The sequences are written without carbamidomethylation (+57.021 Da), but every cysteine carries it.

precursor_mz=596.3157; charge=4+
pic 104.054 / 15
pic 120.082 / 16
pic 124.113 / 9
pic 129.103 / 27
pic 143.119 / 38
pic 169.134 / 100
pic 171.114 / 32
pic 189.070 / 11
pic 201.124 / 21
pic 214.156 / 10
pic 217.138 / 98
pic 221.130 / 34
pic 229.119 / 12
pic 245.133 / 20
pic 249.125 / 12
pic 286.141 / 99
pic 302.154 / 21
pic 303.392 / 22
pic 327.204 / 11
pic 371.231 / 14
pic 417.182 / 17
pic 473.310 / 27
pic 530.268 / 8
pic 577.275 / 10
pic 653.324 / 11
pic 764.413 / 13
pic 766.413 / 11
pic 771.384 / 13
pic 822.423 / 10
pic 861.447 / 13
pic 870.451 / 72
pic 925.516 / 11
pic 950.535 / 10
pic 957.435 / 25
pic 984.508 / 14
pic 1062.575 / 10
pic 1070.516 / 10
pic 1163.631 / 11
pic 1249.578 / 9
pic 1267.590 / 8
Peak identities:
473.310 y4
925.516 y8
1062.575 y9 +H
1163.631 y10 +T
764.413 y14++
870.451 y16++ +PD
984.508 y18++ +DL
245.133 b2 +IM
302.154 b3 +G
530.268 b5 +LD
129.103 y1-H2O
861.447 y16-H2O++
217.138 a2
286.141 GLD internal
327.204 PTK internal
417.182 MGLD internal
577.275 PDGGHL internal
104.054 immonium M
120.082 immonium F
Candidate: IMGLDLPDGGHLTHGFFTPTKK
Posterior probability: 90%
Elemental formula: C109H168N28O30S | Error: +5.7 ppm | Matched intensity: 55% | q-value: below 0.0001 | Protein match: Serine hydroxymethyltransferase (Shmt, Q9W457) | Precursor neutral mass: 2381.234 Da

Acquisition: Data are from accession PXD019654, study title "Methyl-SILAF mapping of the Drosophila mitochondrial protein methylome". The sample was taken from Drosophila melanogaster. Proteins were subjected to digestion with trypsin. The experiment used HCD for fragmentation.